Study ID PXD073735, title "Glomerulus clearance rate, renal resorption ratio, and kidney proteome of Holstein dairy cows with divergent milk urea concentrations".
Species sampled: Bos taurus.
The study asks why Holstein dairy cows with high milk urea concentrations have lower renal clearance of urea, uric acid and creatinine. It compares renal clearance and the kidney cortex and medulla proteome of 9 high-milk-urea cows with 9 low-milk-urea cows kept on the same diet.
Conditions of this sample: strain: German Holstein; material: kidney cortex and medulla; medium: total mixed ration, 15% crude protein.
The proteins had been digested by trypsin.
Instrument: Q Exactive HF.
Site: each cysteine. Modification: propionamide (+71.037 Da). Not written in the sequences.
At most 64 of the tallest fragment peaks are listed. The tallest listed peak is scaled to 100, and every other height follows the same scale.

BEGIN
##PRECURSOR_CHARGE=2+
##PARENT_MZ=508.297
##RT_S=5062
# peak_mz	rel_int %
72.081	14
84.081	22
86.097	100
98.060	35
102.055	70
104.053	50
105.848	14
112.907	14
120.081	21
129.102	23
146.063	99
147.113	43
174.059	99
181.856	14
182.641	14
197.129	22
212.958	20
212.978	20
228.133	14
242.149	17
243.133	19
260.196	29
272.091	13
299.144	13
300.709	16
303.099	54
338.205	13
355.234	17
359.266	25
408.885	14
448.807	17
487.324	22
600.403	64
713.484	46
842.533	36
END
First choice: [+42.0106]-MELLQVLK
Conf.: 99%
Modifications: acetylation on the N-terminus
Chemical formula: C46H82N10O13S
Measured neutral mass: 1014.579 Da
Residues the ladder does not order: none
Interpreted peaks:
L/I immonium	86.097
a1	146.063
b1	174.059
E immonium	102.055
y5	600.403
b2	303.099
M immonium	104.053
y6	713.484
y1	147.113
y7	842.533
y2	260.196
y3	359.266
y1-H2O	129.102
K-NH3 immonium	84.081
y4	487.324
int. EL	243.133
int. LLQ	355.234
int. LQ	242.149
y5²⁺	300.709
V immonium	72.081
int. QV	228.133